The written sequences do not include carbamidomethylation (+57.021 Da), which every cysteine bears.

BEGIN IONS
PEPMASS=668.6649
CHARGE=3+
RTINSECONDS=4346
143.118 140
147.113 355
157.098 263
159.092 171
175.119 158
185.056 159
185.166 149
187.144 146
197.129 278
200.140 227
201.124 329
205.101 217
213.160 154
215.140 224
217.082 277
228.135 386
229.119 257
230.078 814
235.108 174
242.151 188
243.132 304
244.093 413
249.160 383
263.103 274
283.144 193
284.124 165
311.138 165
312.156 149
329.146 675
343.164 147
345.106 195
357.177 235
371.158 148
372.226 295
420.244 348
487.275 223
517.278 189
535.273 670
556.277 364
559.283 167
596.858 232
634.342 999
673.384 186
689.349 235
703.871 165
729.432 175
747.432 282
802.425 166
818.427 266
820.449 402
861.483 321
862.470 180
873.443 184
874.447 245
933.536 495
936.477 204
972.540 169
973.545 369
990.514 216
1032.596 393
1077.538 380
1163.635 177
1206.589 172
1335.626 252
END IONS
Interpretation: NDVAGVLEESENLVDSSVK
Chance of being right: 0.99
Other contenders: none found
Calculated mass: 2002.9695 Da | Matched intensity: 39% | Cleavages seen: 12 of 18 | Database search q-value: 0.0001 | Order taken from the database: N1-D2, A4-V6, E11-N12, S16-V18
Annotation:
634.342: y6
230.078: b2
329.146: b3
535.273: y5
228.135: VAG internal
1077.538: y10
556.277: b6
147.113: y1
420.244: y4
747.432: y7
1335.626: y12
357.177: ENL internal
990.514: y9
936.477: y18-H2O²⁺
1206.589: y11
559.283: y16³⁺
311.138: b3-H2O
343.164: DVAG internal

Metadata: The digestion used trypsin. Fragmented by HCD.